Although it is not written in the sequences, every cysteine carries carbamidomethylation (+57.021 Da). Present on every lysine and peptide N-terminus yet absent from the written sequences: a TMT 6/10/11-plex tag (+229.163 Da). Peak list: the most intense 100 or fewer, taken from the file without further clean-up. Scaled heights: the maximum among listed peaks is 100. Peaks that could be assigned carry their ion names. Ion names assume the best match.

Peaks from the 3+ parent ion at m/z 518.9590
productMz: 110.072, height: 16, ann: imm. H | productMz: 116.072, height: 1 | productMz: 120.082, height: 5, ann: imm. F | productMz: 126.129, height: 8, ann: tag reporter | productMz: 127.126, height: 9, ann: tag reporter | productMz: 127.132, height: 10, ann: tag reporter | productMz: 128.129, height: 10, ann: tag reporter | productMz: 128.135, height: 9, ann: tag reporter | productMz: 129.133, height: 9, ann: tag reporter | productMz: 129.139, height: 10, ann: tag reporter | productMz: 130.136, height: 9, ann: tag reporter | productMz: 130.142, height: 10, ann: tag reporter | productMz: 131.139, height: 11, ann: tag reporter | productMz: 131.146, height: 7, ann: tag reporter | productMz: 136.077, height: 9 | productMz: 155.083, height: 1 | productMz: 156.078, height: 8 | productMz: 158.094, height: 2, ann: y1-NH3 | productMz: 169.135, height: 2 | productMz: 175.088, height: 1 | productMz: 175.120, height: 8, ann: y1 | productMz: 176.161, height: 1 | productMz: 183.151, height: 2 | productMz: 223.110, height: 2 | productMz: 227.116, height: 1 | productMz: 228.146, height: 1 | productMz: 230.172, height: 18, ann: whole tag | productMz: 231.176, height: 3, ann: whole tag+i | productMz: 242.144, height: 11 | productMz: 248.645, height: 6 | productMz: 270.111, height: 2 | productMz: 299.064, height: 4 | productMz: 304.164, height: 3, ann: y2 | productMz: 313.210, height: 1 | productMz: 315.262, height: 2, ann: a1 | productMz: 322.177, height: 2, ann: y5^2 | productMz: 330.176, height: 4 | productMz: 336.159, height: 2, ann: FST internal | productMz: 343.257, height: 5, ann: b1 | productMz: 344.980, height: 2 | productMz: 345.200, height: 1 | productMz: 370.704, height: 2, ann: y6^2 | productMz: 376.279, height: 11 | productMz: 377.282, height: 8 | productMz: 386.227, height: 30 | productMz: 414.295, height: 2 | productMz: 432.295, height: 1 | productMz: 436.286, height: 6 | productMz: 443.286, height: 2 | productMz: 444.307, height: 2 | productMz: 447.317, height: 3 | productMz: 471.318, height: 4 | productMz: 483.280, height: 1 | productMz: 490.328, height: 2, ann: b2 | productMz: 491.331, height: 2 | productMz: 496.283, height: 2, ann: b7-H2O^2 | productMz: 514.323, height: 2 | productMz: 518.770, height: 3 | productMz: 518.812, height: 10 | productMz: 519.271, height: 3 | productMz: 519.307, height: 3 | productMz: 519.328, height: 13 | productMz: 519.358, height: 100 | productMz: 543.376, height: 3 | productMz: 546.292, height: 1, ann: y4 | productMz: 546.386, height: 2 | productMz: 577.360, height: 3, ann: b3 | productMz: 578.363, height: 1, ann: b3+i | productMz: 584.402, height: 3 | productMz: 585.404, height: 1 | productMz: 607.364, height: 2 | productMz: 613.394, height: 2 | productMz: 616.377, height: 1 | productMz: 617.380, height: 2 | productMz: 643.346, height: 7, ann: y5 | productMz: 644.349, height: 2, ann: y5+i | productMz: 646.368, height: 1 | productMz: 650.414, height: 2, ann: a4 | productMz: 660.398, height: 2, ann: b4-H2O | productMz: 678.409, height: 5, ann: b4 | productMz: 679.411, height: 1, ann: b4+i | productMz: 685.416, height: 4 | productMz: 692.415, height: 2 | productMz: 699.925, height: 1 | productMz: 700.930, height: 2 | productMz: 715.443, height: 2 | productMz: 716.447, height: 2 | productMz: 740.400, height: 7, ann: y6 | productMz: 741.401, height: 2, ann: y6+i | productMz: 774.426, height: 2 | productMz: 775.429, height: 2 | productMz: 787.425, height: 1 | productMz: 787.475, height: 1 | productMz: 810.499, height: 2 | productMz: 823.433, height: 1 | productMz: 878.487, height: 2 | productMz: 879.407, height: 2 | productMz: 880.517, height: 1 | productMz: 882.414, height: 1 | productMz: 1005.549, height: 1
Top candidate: LFSTHPPIEER [99%]
Modifications: only the fixed ones | Calculated mass: 1553.8405 Da | Backbone bonds with an ion: 9 of 10 | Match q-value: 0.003 | Protein match: Protease HtpX homolog (htpX, B8G2E4) | Residues: 265-275 | Organism: Desulfitobacterium hafniense | Observed mass: 1553.855 Da | Residues the ladder does not order: I8-E9

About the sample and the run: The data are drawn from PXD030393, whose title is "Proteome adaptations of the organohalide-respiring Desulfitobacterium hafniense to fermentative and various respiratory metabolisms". Sample from Desulfitobacterium hafniense DCB-2. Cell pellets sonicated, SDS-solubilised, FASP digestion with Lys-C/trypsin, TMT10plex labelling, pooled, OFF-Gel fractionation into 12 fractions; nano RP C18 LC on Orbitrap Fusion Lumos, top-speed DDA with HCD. Conditions of this sample: strain: DCB-2; material: cells; extract: OFF-Gel peptide fraction; fraction: 05. The sample was digested using trypsin. Data were collected with HCD fragmentation on Orbitrap Fusion Lumos.